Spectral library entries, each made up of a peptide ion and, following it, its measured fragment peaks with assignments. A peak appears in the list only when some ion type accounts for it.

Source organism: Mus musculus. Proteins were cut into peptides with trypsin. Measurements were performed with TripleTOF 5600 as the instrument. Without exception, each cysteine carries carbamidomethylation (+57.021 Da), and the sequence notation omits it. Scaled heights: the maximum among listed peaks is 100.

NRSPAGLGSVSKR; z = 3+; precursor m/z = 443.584
112.085 31 imm R-NH3
136.079 54 b2++
175.118 54 y1+
373.213 41 y3-NH3+
390.244 46 y3+
489.311 31 y4+
566.276 15 b6-NH3+
576.342 15 y5+
583.291 100 b6+
633.375 69 y6+
696.374 25 b7+
822.416 15 b9-H2O+
Assignment confidence: 99%